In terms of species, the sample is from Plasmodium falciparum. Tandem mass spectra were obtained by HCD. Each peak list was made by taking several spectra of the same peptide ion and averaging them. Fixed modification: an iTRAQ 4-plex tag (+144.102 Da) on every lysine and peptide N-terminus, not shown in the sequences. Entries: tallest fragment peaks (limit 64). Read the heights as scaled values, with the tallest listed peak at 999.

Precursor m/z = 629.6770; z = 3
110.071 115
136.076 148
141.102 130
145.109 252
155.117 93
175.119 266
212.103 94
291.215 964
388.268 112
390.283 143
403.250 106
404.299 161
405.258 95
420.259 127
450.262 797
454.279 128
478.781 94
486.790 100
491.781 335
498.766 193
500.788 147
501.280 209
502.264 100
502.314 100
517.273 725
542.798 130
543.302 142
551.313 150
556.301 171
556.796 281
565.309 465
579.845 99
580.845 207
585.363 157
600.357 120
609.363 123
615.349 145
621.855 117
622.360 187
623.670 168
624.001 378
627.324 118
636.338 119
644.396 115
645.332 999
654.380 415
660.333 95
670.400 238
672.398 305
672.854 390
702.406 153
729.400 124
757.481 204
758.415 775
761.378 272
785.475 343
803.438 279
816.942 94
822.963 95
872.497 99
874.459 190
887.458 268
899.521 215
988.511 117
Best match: RNLGSINTELQDVQR (99%)
PTMs: only the fixed ones | Calculated monoisotopic mass: 1886.0092 Da | Explained intensity: 55% | Residues the ladder does not order: R1-G4, D12-Q14
Peaks accounted for:
y1+ 175.119
y4+ 517.273
y5+ 645.332
y6+ 758.415
y7+ 887.458
y8+ 988.511
b4+ 585.363
b5+ 672.398
b6+ 785.475
b7+ 899.521
b7++ 450.262
b8++ 500.788
b9++ 565.309
b10++ 621.855
y5-H2O+ 627.324
b5-H2O+ 654.380
b8-H2O++ 491.781
b9-H2O++ 556.301
b9-NH3++ 556.796
a5+ 644.396
a6+ 757.481
precursor-H2O+++ 623.670
precursor-NH3+++ 624.001
cleaved tag 145.109